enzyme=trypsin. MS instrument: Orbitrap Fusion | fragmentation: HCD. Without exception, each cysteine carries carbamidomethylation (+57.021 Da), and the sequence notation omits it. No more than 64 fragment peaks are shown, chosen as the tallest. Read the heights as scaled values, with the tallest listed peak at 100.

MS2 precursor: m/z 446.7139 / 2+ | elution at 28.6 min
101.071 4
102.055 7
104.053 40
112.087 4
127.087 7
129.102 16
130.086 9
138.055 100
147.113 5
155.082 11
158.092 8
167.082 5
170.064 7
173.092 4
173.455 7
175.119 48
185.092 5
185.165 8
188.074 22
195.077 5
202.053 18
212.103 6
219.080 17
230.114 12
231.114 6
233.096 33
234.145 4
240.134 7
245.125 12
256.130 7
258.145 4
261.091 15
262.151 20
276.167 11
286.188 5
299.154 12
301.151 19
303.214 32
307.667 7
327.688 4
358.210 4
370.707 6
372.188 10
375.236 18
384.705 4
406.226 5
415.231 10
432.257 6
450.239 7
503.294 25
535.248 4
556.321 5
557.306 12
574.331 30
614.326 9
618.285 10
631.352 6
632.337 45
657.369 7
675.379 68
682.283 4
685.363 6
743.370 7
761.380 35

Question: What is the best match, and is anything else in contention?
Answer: MEENNKK [good]

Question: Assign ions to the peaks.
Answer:
ion	m/z
y(5)	632.337
immonium M	104.053
y(6)	761.380
a(2)	233.096
y(4)	503.294
y(1)-H2O	129.102
b(2)	261.091
y(6)-H2O++	372.188
y(5)-H2O	614.326
y(1)-NH3	130.086
immonium E	102.055
y(6)-H2O	743.370
y(5)-H2O++	307.667
y(1)	147.113